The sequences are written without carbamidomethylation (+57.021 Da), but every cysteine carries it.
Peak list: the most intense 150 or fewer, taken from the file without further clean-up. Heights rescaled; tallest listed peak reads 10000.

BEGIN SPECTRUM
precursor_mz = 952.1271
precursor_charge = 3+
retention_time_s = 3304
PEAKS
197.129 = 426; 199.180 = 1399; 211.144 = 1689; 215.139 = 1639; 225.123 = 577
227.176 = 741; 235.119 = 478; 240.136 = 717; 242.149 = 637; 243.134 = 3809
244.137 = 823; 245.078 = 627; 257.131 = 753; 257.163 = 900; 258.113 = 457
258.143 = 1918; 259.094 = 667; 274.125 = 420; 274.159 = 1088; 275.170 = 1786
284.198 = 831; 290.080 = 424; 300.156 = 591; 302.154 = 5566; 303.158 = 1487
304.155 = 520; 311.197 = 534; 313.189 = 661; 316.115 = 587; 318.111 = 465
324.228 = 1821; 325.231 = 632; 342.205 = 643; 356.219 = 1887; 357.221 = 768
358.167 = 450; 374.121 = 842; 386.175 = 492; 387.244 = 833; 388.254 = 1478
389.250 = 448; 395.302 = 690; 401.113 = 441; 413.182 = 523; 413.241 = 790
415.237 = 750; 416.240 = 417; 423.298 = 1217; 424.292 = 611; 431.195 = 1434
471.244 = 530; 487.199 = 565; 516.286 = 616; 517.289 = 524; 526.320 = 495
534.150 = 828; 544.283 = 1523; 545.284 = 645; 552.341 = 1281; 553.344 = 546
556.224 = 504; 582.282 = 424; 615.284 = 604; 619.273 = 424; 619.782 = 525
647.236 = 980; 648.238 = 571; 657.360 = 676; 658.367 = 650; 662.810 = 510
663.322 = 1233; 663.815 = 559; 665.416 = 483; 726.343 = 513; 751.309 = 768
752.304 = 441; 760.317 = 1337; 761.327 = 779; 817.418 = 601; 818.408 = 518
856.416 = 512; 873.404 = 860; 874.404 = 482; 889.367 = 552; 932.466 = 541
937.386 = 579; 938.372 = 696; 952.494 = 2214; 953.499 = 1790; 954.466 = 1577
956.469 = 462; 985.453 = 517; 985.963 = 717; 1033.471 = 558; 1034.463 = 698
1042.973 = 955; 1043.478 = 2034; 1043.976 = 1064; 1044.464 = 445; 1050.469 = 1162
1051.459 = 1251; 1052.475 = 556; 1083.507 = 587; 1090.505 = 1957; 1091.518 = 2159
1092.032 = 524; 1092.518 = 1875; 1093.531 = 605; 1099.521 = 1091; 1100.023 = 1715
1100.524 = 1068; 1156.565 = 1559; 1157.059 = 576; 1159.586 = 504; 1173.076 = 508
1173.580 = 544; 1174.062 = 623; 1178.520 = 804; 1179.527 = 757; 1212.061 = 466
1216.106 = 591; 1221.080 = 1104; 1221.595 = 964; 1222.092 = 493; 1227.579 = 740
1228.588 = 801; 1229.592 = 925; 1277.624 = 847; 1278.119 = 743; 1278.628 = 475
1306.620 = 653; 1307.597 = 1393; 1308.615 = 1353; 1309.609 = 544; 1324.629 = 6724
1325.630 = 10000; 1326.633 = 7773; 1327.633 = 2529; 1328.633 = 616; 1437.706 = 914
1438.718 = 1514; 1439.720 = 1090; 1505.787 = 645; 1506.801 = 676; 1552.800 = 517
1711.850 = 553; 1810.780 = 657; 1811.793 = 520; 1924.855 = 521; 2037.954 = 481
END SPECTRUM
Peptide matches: unassigned

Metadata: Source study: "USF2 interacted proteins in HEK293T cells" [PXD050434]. Sample origin: Homo sapiens. Experimental condition: strain: HEK293T; material: cells; genotype: overexpression of GFP-USF2; treatment: GFP-Trap pull-down (bait GFP-USF2); extract: GFP-Trap eluate. Digestion was done with trypsin. Instrument = Orbitrap Exploris 240; fragmentation = HCD.